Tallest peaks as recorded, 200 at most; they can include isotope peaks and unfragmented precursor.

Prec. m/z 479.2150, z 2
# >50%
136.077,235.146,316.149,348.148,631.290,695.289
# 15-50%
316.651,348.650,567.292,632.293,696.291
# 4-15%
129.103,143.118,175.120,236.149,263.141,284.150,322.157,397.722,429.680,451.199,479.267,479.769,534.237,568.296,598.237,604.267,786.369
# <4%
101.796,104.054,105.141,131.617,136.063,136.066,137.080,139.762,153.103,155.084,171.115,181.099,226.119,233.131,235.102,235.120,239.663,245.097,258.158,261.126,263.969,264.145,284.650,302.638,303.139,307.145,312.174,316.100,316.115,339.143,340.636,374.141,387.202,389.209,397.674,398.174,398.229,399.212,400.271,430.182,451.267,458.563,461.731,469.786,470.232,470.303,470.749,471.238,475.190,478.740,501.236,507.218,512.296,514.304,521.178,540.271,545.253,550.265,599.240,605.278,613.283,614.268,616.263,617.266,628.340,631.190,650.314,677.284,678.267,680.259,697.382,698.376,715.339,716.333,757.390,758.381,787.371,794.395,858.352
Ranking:
#1 VYPM[+15.9949]EM[+15.9949]R (confidence 99%)
Modifications: oxidation on M4 and oxidation on M6 | Elemental formula: C40H64N10O13S2 | Monoisotopic mass: 956.4096 Da | Mass error: +6.1 ppm | Intensity explained: 78% | Bond coverage: 6 of 6 | Organism: Acididesulfobacillus acetoxydans | Observed mass: 956.415 Da
Explained peaks: y5++ = 348.148, y5-CH4SO = 631.290, Imm-Y = 136.077, a2 = 235.146, y5 = 695.289, y5-CH4SO++ = 316.149, y5++ isotope = 348.650, y5-CH4SO isotope = 632.293, y5 isotope = 696.291, y5-CH4SO++ isotope = 316.651, y4 = 598.237, b2 = 263.141, y4-CH4SO = 534.237, y6++ = 429.680, y3 = 451.199, y1 = 175.120, y2 = 322.157, a2 isotope = 236.149, Imm-Y isotope = 137.080, y6 = 858.352, internal PM[+15.9949] = 245.097, y2-CH4SO = 258.158, internal PM[+15.9949]E = 374.141, y5-NH3 = 678.267, y5-H2O++ = 339.143, y4 isotope = 599.240, y6++ isotope = 430.182, internal YP-CO = 233.131, y3-CH4SO = 387.202, y5-H2O = 677.284, b2 isotope = 264.145, internal PM[+15.9949]EM[+15.9949] = 521.178, internal YP = 261.126, Imm-M = 104.054

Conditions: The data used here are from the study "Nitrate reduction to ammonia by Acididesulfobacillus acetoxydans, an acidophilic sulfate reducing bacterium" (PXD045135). The biological material was derived from Acididesulfobacillus acetoxydans. Experimental condition: strain: DSM 29876; material: cells; medium: anoxic basal medium with glycerol and yeast extract; time: mid-exponential phase; treatment: sulfate as electron acceptor (20 mM sulfate). Peptides were generated by digestion with trypsin. The instrument in this experiment was Orbitrap Exploris 480; ions were fragmented by HCD.